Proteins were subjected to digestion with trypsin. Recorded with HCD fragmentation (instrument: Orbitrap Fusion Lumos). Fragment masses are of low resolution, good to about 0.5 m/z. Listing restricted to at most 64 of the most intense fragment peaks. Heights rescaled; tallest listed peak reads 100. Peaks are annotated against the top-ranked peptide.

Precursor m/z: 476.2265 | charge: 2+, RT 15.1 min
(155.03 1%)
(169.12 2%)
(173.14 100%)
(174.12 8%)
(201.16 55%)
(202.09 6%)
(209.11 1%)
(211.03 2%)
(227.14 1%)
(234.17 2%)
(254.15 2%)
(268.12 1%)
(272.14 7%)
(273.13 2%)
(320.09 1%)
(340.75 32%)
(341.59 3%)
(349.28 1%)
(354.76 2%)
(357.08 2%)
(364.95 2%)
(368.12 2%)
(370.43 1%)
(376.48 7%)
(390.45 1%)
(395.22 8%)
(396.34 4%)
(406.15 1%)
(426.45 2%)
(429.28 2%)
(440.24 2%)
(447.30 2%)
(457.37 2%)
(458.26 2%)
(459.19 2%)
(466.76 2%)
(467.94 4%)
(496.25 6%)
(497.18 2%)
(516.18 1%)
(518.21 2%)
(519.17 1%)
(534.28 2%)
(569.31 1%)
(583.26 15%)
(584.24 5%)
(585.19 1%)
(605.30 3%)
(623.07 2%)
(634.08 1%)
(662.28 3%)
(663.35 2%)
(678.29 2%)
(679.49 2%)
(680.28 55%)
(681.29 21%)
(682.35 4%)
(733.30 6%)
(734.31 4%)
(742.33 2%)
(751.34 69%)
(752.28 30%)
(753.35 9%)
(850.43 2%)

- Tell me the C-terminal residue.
  Lysine, symbol K.

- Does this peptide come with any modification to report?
  Yes. Reportable: carboxymethylation on C7.

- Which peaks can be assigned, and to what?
  - y2, 234.17
- y3, 395.22
- y4, 496.25
- y5, 583.26
- y6, 680.28
- y6^2+, 340.75
- y7, 751.34
- y8, 850.43
- b2, 201.16
- b3, 272.14
- y6-18, 662.28
- y7-18, 733.30
- a2, 173.14
- y4 M+1, 497.18
- y5 M+1, 584.24
- y6 M+1, 681.29
- y7 M+1, 752.28

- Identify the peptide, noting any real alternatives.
  TVAPSTC(+58.01)SK
Estimated probability: 99%

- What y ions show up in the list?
  y2, y3, y4, y5, y6, y7 and y8.